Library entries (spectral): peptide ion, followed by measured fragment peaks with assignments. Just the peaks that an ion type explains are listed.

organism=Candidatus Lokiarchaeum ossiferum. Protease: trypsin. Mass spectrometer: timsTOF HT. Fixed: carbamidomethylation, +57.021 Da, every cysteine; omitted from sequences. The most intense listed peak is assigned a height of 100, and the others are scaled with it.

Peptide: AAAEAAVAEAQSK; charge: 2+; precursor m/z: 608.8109
```text
• MZ=272.124 abundance=14 id=AAE internal
• MZ=315.165 abundance=5 id=a4
• MZ=343.158 abundance=27 id=b4
• MZ=386.203 abundance=13 id=a5
• MZ=396.188 abundance=8 id=b5-18
• MZ=414.198 abundance=31 id=b5
• MZ=433.239 abundance=12 id=y4
• MZ=467.223 abundance=6 id=b6-18
• MZ=485.235 abundance=23 id=b6
• MZ=556.308 abundance=5 id=a7
• MZ=562.281 abundance=28 id=y5
• MZ=584.303 abundance=19 id=b7
• MZ=615.303 abundance=8 id=y6-18
• MZ=633.320 abundance=100 id=y6
• MZ=655.343 abundance=6 id=b8
• MZ=732.389 abundance=68 id=y7
• MZ=803.427 abundance=85 id=y8
• MZ=874.463 abundance=81 id=y9
• MZ=1003.509 abundance=44 id=y10
• MZ=1074.549 abundance=17 id=y11
```
Probability correct: 99%

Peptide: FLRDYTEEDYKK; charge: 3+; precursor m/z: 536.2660
```text
• MZ=389.696 abundance=33 id=b6-18^2+
• MZ=398.701 abundance=16 id=b6^2+
• MZ=438.270 abundance=40 id=y3
• MZ=532.287 abundance=15 id=b4
• MZ=553.301 abundance=43 id=y4
• MZ=682.341 abundance=70 id=y5
• MZ=695.347 abundance=38 id=b5
• MZ=730.356 abundance=25 id=y11^2+
• MZ=730.858 abundance=31 id=y11^2+ 13C
• MZ=779.377 abundance=17 id=b6-17
• MZ=796.396 abundance=70 id=b6
• MZ=811.383 abundance=100 id=y6
• MZ=912.430 abundance=25 id=y7
• MZ=925.434 abundance=24 id=b7
```
Probability correct: 99%